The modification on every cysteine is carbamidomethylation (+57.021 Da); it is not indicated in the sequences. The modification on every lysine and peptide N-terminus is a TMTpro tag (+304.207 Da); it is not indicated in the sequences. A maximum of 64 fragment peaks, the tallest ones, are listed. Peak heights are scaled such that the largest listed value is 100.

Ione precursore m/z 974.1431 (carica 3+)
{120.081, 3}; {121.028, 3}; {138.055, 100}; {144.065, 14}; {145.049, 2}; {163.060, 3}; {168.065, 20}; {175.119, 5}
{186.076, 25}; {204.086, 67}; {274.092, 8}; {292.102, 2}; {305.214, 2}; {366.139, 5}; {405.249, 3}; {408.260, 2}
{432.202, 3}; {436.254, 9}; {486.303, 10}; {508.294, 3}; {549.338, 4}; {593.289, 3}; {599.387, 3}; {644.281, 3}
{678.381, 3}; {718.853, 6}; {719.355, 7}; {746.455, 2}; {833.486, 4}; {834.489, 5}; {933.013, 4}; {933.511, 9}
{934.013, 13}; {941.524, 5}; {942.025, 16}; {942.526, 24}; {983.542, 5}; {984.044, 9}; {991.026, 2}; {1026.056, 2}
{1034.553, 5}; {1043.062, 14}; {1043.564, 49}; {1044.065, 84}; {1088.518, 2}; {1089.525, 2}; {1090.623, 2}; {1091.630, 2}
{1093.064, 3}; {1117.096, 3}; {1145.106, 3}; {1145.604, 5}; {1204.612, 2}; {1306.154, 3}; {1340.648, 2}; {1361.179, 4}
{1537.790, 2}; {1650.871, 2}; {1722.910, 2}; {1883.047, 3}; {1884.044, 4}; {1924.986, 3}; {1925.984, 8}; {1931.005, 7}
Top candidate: MIENGSLSFLPTLR plus an N-glycan near 1038 Da; its composition is open [90%]
Measured neutral mass: 2919.407 Da
Identified fragments:
- 120.081: Imm-F
- 138.055: oxonium HexNAc fragment
- 144.065: oxonium HexNAc fragment
- 168.065: oxonium HexNAc-2H2O
- 175.119: y1
- 186.076: oxonium HexNAc-H2O
- 204.086: oxonium HexNAc
- 305.214: whole tag
- 366.139: oxonium HexHexNAc
- 408.260: a1
- 436.254: b1
- 486.303: y4
- 549.338: b2
- 599.387: y5
- 678.381: b3
- 746.455: y6
- 833.486: y7
- 941.524: Y0++
- 1043.062: Y1++
- 1090.623: y10
- 1091.630: y10 isotope

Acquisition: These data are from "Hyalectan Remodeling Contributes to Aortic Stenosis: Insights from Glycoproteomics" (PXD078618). The material is from Homo sapiens. Sample conditions: material: aortic valve leaflet; extract: guanidine HCl extract, glycopeptide enriched (HILIC-Z); multiplexed groups: control valve, noncalcified and calcified regions of diseased valve, pooled reference. Protease for the digest: trypsin. The instrument was Orbitrap Ascend, and the fragmentation method was HCD.